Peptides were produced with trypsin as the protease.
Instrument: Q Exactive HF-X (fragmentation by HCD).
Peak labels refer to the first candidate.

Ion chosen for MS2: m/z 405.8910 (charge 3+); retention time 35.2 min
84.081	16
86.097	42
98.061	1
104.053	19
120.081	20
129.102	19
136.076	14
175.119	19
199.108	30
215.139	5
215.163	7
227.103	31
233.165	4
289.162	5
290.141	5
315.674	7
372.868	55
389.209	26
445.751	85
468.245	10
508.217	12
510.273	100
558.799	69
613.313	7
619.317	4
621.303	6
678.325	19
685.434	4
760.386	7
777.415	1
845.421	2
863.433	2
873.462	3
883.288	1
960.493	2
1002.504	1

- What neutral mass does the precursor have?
  1214.651 Da [(m/z − 1.00728) × 3].

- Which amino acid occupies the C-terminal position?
  R = arginine.

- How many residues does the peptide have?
  11 residues.

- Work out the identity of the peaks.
  y9^2+ 510.27; y8^2+ 445.75; y10^2+ 558.80; y10^3+ 372.87; imm L/I 86.10; int PE 227.10; int PE-CO 199.11; y7^2+ 389.21; imm F 120.08; y1 175.12; y6^2+ 315.67; y6-NH3 613.31; y7-NH3 760.39; y3 289.16; y8-NH3 873.46; y7 777.42; y9-NH3 1002.50

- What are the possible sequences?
  VPELFANRGGR
Est. probability: 99%